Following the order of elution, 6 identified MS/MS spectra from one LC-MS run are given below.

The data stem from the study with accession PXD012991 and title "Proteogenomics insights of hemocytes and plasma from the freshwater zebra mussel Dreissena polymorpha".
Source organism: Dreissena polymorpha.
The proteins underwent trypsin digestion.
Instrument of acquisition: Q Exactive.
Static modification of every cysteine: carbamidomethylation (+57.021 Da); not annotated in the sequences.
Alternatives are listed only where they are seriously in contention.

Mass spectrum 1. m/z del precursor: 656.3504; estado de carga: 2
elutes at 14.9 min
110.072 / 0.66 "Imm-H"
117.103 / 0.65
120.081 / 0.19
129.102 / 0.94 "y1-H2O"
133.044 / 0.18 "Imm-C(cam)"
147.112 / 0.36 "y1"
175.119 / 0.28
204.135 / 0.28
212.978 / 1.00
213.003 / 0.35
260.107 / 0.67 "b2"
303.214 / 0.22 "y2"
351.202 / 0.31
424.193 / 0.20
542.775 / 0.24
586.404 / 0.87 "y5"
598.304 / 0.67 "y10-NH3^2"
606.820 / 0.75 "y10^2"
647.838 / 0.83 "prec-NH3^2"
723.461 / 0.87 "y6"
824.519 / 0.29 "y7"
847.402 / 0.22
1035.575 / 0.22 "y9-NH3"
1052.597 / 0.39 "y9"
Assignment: VCNNTHGLIRK
Estimated confidence: high
Other possibilities: none found

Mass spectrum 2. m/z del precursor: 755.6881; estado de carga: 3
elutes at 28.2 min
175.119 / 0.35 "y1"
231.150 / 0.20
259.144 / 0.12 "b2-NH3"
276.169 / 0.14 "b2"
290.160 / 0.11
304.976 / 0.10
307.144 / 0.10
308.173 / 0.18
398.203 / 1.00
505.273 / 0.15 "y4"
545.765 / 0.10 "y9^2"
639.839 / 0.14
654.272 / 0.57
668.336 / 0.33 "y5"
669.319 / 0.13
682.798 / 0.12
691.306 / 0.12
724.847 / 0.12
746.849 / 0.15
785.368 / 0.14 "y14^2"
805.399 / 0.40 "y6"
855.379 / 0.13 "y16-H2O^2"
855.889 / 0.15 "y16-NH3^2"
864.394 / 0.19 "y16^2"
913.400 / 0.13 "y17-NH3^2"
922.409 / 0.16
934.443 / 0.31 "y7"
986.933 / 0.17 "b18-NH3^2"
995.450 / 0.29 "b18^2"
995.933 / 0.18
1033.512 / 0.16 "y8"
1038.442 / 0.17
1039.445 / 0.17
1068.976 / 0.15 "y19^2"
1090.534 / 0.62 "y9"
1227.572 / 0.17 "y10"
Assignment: KFFDGTGGNNHGVEHYQTTR
Estimated confidence: high
Other possibilities: none found

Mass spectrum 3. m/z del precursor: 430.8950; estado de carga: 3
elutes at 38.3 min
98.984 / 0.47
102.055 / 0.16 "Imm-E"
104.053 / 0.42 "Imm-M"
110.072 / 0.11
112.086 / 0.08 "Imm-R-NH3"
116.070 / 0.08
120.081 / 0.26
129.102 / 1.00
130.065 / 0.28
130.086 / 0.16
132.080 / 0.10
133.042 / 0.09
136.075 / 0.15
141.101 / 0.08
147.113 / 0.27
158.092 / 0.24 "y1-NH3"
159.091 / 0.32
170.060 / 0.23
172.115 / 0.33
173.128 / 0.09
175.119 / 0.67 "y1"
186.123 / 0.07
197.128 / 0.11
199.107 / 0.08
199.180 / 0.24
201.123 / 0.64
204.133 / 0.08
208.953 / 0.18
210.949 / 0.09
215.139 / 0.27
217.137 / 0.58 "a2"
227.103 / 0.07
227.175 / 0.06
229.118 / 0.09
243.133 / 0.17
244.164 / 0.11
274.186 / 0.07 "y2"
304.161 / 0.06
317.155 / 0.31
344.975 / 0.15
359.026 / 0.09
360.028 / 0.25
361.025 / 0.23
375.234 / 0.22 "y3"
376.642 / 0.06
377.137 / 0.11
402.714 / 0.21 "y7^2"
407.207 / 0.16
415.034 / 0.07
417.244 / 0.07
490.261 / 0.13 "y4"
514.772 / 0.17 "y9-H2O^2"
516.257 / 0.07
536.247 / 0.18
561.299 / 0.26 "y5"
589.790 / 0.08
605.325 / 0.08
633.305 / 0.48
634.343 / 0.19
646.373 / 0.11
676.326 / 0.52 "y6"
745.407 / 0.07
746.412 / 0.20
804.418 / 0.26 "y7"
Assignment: MIEIKDADTVR
Estimated confidence: high
Other possibilities: none found

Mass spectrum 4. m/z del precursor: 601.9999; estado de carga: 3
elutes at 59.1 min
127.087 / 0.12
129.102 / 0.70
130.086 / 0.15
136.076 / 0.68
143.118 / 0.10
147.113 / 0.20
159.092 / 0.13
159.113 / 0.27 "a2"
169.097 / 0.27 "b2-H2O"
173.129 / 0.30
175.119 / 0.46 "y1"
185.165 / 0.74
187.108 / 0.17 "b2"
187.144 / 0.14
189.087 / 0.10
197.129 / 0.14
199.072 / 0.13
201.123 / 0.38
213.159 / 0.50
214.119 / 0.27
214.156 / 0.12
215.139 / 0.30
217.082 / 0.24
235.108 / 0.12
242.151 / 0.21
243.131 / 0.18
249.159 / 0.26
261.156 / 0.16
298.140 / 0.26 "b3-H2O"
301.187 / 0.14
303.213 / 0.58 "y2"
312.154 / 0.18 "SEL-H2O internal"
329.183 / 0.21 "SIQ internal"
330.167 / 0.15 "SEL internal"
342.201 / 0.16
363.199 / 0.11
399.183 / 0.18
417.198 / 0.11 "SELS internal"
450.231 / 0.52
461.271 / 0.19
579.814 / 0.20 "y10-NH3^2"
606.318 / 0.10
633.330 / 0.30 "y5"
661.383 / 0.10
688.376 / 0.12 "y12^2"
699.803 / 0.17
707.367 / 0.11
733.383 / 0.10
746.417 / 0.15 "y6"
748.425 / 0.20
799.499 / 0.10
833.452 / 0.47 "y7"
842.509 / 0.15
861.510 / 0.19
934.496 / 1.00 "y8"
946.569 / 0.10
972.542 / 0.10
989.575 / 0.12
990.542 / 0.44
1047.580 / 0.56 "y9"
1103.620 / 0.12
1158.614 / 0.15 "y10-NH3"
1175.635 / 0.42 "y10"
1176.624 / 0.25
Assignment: VSELSIQITSITNDKR
Estimated confidence: high
Other possibilities: none found

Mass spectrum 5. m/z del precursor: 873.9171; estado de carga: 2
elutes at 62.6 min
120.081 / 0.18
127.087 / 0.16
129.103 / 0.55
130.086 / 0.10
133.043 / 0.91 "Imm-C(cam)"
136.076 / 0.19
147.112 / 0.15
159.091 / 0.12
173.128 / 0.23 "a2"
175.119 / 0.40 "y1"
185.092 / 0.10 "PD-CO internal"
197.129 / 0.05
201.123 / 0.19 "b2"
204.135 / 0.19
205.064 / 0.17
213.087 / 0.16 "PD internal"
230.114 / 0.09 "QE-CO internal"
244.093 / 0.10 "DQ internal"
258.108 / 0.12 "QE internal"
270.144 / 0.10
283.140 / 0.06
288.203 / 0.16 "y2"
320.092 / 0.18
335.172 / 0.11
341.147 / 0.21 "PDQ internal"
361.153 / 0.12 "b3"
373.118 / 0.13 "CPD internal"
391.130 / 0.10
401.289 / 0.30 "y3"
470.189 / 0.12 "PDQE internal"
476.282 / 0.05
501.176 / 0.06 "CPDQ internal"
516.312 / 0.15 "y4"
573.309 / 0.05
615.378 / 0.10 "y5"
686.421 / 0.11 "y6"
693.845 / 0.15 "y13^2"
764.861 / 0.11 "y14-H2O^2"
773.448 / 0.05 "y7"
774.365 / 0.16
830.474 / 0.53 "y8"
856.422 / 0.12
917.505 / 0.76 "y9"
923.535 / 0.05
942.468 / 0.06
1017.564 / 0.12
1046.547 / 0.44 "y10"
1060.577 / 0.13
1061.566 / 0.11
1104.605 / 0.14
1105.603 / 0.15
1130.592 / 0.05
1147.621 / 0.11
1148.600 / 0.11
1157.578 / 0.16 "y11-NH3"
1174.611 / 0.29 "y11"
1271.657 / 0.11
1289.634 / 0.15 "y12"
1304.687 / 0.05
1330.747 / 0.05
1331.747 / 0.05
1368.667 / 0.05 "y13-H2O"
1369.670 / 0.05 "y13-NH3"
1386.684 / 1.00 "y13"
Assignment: SLCPDQESGSAVDLLR
Estimated confidence: high
Other possibilities: none found

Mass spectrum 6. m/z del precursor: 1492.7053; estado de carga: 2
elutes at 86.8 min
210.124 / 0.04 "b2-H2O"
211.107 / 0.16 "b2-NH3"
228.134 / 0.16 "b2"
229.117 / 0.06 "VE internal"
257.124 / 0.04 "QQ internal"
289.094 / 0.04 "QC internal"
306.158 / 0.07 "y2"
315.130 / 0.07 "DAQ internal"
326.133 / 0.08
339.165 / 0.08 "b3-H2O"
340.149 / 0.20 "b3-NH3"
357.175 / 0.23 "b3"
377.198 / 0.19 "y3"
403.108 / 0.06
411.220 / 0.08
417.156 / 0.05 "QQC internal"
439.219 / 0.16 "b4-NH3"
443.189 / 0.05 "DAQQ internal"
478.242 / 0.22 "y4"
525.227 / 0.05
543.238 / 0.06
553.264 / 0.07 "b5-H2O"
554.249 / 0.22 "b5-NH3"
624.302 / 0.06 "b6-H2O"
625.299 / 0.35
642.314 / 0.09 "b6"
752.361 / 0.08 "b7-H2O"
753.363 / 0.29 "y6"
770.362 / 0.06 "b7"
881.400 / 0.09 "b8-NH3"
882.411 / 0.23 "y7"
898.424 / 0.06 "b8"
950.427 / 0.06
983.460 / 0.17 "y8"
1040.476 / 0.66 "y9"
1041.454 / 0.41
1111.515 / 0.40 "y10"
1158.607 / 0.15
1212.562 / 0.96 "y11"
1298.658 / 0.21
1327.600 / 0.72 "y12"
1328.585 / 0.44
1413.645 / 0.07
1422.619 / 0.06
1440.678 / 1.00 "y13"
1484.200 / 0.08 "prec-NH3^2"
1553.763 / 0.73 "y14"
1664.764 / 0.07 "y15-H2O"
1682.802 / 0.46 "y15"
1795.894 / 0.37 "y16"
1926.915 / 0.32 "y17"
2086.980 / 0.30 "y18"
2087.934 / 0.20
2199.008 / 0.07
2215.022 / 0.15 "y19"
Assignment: QVEVDAQQCMLEILDTAGTEQFTAMR
Estimated confidence: fairly high
Other possibilities: none found